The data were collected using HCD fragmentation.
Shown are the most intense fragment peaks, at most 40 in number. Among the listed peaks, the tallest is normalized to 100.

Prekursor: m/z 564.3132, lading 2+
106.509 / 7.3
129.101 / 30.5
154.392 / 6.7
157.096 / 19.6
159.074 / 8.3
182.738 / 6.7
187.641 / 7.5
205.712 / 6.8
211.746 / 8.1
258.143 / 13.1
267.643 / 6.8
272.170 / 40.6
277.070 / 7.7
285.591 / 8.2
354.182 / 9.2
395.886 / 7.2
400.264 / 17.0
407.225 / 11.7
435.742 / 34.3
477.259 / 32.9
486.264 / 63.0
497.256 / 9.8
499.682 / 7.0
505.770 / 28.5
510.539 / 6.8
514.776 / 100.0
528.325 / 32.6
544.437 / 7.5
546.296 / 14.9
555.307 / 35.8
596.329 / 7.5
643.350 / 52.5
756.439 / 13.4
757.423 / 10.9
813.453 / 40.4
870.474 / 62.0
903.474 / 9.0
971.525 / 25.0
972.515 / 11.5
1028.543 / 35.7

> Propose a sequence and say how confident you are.
VGTGGIDQKPR
Posterior probability: 99%

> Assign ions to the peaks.
  514.776 y10++
  486.264 y9++
  870.474 y8
  643.350 y5
  272.170 y2
  813.453 y7
  555.307 precursor-H2O++
  1028.543 y10
  435.742 y8++
  477.259 b10++
  528.325 y4
  129.101 a2
  505.770 y10-H2O++
  971.525 y9
  157.096 b2
  400.264 y3
  756.439 y6
  258.143 b3
  407.225 y7++

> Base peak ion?
The ion y10++ gives the peak at m/z 514.776; it corresponds to the last 10 residues (GTGGIDQKPR), charge 2+.

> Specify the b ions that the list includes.
b2, b3 and b10.